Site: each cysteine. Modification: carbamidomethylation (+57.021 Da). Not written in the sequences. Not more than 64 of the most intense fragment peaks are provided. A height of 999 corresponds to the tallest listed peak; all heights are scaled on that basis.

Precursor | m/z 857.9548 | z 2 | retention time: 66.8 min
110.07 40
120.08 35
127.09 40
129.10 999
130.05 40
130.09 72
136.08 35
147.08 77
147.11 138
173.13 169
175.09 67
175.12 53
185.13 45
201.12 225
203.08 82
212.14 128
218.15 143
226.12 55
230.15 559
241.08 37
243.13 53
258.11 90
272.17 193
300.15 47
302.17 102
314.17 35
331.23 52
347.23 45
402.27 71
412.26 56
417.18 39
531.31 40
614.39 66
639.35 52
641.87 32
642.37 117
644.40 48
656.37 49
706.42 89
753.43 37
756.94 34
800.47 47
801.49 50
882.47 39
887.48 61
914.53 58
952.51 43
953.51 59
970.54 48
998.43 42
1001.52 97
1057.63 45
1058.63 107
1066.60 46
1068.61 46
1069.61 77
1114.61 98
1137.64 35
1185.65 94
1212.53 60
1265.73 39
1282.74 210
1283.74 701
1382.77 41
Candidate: AMVDLALNSGEGPISLK (90%)
Elemental formula: C74H127N19O25S; Theoretical neutral mass: 1713.8971 Da; Precursor error: -1.2 ppm; Intensity explained: 28%; Bond coverage: 9 of 16; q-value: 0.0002; Observed mass: 1713.895 Da; Residues the ladder does not order: A1-M2, V3-D4, S9-E11, G12-I14, S15-L16
Fragment annotation: y1-H2O = 129.10 | y1-NH3 = 130.09 | y1 = 147.11 | a2 = 175.09 | b2 = 203.08 | y3 = 347.23 | b4 = 417.18 | y6 = 614.39 | y9 = 887.48 | y10 = 1001.52 | y11 = 1114.61 | y12 = 1185.65

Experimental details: The sample was digested using trypsin. MS instrument: Orbitrap Exploris 480 | fragmentation: HCD.